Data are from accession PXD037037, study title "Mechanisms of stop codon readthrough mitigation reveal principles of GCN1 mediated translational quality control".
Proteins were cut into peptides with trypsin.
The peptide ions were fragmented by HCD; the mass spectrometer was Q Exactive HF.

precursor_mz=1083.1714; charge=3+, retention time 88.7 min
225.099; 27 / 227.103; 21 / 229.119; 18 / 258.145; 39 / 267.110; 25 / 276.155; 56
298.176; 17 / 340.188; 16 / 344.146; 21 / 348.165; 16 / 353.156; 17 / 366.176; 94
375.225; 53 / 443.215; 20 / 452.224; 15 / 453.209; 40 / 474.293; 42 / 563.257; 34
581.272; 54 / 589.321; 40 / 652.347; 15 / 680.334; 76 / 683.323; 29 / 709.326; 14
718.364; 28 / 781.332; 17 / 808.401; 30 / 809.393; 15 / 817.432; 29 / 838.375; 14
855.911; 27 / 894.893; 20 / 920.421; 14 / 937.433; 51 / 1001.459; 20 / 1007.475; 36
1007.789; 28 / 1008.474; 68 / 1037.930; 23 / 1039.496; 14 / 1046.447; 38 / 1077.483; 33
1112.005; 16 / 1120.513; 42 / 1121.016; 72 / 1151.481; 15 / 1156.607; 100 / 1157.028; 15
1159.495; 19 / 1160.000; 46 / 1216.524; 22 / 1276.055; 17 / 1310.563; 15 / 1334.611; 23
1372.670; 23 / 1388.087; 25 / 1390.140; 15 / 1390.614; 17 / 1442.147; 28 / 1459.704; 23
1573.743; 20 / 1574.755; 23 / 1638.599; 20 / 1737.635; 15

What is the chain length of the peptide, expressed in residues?
Number of residues: 29.

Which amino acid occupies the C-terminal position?
It is lysine (K).

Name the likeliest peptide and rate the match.
VEHSQVQEAPSSEEHNSSEPEIVEDVVEK
Confidence: 99%

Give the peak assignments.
[(1156.607, "y10"), (366.176, "b3"), (680.334, "b6"), (1121.016, "y20²⁺ M+1"), (1008.474, "b9"), (276.155, "y2"), (581.272, "b5"), (375.225, "y3"), (937.433, "b8"), (1160.000, "b21²⁺ M+1"), (474.293, "y4"), (1120.513, "y20²⁺"), (589.321, "y5"), (453.209, "b4"), (258.145, "y2-H2O"), (1046.447, "b19²⁺"), (563.257, "b5-H2O"), (1077.483, "prec-NH3³⁺"), (808.401, "b7"), (817.432, "y7"), (683.323, "PEIVED internal"), (718.364, "y6"), (225.099, "HS internal"), (855.911, "y15²⁺"), (267.110, "EH internal"), (1372.670, "y12"), (1459.704, "y13"), (1037.930, "b19-NH3²⁺"), (1574.755, "y14 M+1"), (227.103, "EP internal"), (344.146, "VED internal"), (1573.743, "y14"), (443.215, "VEDV internal"), (894.893, "b16²⁺"), (1159.495, "b21²⁺"), (229.119, "b2"), (1276.055, "y23-NH3²⁺"), (1390.614, "b13-H2O"), (353.156, "HSQ internal"), (348.165, "b3-H2O"), (340.188, "PEI internal"), (1112.005, "y20-NH3²⁺"), (452.224, "HSQV internal"), (920.421, "y16²⁺")]

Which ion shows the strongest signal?
The peak at m/z 1156.607 is assigned to y10, which represents the last 10 residues (PEIVEDVVEK), charge 1+.

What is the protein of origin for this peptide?
32 kDa GBP (lec-2, Q20684, Caenorhabditis elegans), residues 913 to 941.